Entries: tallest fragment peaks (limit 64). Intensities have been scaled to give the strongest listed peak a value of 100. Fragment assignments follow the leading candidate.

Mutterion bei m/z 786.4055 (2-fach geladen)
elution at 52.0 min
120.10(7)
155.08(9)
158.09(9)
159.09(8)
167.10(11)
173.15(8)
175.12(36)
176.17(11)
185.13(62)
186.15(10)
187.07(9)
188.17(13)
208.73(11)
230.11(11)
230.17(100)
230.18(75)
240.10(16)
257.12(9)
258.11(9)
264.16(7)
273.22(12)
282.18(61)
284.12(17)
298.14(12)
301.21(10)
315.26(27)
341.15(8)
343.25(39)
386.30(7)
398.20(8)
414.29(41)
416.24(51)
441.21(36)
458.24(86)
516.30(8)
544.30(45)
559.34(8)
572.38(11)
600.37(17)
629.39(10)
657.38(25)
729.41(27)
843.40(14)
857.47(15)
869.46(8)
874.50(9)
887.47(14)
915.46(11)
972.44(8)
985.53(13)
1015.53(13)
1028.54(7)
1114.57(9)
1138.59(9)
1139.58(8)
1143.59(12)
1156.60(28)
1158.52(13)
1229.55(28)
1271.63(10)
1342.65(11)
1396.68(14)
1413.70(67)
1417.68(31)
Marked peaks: 175.12: y1, 458.24: y4, 843.40: y7, 972.44: y8, 1158.52: y9, 1229.55: y10, 343.25: b1, 414.29: b2, 600.37: b3, 729.41: b4, 857.47: b5, 985.53: b6, 1114.57: b7, 158.09: y1-NH3, 441.21: y4-NH3, 315.26: a1, 386.30: a2, 572.38: a3, 284.12: internal-EPG, 159.09: immonium W, 230.17: cleaved tag
Sequence: [TMT6plex]-LAWEQQEPGER
Assignment confidence: firm, 99%
Elemental formula: C66[13C]4H107N18[15N]O22 | Intensity explained: 42% | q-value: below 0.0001 | Species: Homo sapiens | Residues the ladder does not order: P8-E10

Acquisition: This sample is of Homo sapiens origin. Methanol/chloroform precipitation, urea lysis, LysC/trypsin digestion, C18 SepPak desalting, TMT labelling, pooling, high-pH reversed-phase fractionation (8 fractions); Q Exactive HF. Experimental condition: run type: fraction series; material: cells; fraction: 3. Proteins were digested with trypsin. Precursors were fragmented using HCD; instrument: Q Exactive HF.